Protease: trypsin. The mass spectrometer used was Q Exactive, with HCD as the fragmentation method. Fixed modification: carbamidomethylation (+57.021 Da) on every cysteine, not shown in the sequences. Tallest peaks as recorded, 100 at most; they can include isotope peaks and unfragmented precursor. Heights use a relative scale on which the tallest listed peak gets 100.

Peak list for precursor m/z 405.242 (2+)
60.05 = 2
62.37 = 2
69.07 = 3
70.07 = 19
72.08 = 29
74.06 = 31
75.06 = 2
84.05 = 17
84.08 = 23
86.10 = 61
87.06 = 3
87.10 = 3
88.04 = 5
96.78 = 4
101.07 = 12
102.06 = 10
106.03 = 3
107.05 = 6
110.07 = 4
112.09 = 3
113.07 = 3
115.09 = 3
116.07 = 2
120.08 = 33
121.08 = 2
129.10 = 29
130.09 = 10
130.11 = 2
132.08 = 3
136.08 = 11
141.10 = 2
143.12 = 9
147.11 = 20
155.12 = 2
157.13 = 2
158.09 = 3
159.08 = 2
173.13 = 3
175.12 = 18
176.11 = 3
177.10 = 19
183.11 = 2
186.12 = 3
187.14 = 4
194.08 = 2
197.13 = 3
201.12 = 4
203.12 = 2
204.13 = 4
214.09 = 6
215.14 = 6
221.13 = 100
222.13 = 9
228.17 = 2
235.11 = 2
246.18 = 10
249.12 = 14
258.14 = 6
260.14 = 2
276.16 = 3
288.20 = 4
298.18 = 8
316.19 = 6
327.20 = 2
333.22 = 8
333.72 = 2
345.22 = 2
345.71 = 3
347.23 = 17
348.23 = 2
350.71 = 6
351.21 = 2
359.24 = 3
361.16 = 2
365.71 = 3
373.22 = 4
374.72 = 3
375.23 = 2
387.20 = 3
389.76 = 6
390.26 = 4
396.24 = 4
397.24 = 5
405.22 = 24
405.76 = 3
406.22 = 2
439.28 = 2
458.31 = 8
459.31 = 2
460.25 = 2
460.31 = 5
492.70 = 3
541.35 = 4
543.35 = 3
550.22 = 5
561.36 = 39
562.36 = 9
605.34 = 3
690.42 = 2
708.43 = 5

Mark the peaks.
72.08 -> Imm-V, 74.06 -> a1, 84.08 -> Imm-K-NH3, 86.10 -> Imm-L/I, 87.10 -> Imm-L/I 13C, 120.08 -> Imm-F, 121.08 -> Imm-F 13C, 129.10 -> y1-H2O, 130.09 -> y1-NH3, 130.11 -> y1-H2O 13C, 147.11 -> y1, 173.13 -> internal-TV-CO, 183.11 -> internal-TV-H2O, 187.14 -> internal-TI-CO, 197.13 -> internal-TI-H2O, 201.12 -> internal-TV, 215.14 -> internal-TI, 221.13 -> a2, 222.13 -> a2 13C, 228.17 -> y2-H2O, 246.18 -> y2, 249.12 -> b2, 298.18 -> internal-TIT-H2O, 316.19 -> internal-TIT, 345.71 -> y6-H2O++, 347.23 -> y3, 348.23 -> y3 13C, 396.24 -> p-H2O++, 460.31 -> y4, 543.35 -> y5-H2O, 561.36 -> y5, 562.36 -> y5 13C, 690.42 -> y6-H2O, 708.43 -> y6

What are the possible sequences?
TFTITVK
ID confidence: high
Next best: none close

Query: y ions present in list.
y1, y2, y3, y4, y5 and y6.

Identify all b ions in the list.
b2.